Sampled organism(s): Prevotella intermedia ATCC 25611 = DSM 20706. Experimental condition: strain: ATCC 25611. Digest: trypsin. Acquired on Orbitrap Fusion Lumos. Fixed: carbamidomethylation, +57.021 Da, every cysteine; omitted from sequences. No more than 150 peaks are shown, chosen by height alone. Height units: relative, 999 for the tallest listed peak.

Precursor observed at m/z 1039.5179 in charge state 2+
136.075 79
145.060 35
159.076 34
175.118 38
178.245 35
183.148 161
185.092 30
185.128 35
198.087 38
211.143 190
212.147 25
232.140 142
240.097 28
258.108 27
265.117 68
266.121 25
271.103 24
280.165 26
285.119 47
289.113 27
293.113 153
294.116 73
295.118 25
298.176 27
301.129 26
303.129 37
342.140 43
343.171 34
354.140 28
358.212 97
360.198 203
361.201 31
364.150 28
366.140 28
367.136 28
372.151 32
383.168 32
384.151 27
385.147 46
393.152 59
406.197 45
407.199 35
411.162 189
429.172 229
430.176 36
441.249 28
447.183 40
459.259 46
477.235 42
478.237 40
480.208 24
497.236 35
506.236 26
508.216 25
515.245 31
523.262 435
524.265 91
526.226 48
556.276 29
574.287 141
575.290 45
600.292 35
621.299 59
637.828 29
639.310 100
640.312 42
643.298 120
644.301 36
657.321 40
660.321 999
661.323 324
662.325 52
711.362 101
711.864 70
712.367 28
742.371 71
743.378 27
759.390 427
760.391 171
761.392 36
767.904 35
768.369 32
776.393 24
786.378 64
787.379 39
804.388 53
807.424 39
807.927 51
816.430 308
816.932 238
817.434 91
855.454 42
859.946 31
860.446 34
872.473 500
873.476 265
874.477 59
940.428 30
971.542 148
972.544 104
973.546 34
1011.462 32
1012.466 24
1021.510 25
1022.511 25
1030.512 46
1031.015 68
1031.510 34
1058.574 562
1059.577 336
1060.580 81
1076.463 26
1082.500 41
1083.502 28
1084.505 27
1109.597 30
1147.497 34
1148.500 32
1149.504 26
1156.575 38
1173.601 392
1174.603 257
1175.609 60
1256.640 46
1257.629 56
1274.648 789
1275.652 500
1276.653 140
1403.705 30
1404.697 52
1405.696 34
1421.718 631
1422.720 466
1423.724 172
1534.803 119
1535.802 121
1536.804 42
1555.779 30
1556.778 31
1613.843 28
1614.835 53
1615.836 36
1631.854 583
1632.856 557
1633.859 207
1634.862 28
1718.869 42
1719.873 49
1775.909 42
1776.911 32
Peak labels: y1 175.118 | y2 232.140 | y3 360.198 | y4 523.262 | y5 660.321 | y6 759.390 | y7 872.473 | y8 971.542 | y9 1058.574 | y10 1173.601 | y11 1274.648 | y11^2 637.828 | y12 1421.718 | y12^2 711.362 | y13 1534.803 | y13^2 767.904 | y14 1631.854 | y14^2 816.430 | y15^2 859.946 | y16 1775.909 | b2 159.076 | b4 303.129 | b6 447.183 | b8 657.321 | b9 804.388 | b16 1555.779 | y3-NH3 343.171 | y4-NH3 506.236 | y5-NH3 643.298 | y7-NH3 855.454 | y10-NH3 1156.575 | y11-H2O 1256.640 | y11-NH3 1257.629 | y12-H2O 1403.705 | y12-NH3 1404.697 | y14-H2O 1613.843 | y14-NH3 1614.835 | y14-H2O^2 807.424 | b3-H2O 198.087 | b4-H2O 285.119 | b5-H2O 342.140 | b6-H2O 429.172 | b7-H2O 526.226 | b8-H2O 639.310 | b9-H2O 786.378 | a9 776.393 | parent-H2O^2 1030.512 | internal GS 145.060 | internal PL-CO 183.148 | internal SP 185.092 | internal PL 211.143 | internal SPL-H2O 280.165 | internal GSGS 289.113 | internal SPL 298.176 | internal HY 301.129 | internal PLF 358.212 | internal FTD 364.150 | internal PLFT 459.259 | internal LFTD 477.235 | internal PLFTD 574.287 | internal PLFTDS 661.323 | immonium Y 136.075 | internal PL isotope 212.147 | y3 isotope 361.201 | b6-H2O isotope 430.176 | y4 isotope 524.265 | internal PLFTD isotope 575.290 | b8-H2O isotope 640.312 | y5-NH3 isotope 644.301 | internal PLFTDS isotope 662.325 | y12^2 isotope 711.864 | y12^2 2nd isotope 712.367 | y6 isotope 760.391 | y6 2nd isotope 761.392 | b9-H2O isotope 787.379 | y14-H2O^2 isotope 807.927 | y14^2 isotope 816.932 | y14^2 2nd isotope 817.434 | y15^2 isotope 860.446 | y7 isotope 873.476 | y7 2nd isotope 874.477 | y8 isotope 972.544 | y8 2nd isotope 973.546 | parent-H2O^2 isotope 1031.015 | parent-H2O^2 2nd isotope 1031.510 | y9 isotope 1059.577 | y9 2nd isotope 1060.580 | y10 isotope 1174.603 | y10 2nd isotope 1175.609 | y11 isotope 1275.652 | y11 2nd isotope 1276.653 | y12-NH3 isotope 1405.696 | y12 isotope 1422.720 | y12 2nd isotope 1423.724 | y13 isotope 1535.802 | y13 2nd isotope 1536.804 | b16 isotope 1556.778 | y14-NH3 isotope 1615.836 | y14 isotope 1632.856 | y14 2nd isotope 1633.859 | y14 3rd isotope 1634.862 | y16 isotope 1776.911
Best candidate: GTGSGSPLFTDSVLVHYQGR
Confidence: 0.99
Other candidates: none found
Modified residues: none | Error: -0.8 ppm | Matched intensity: 88% | Bonds covered: 17 of 19 | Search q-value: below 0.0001 | Order taken from the database: G1-T2, G3-S4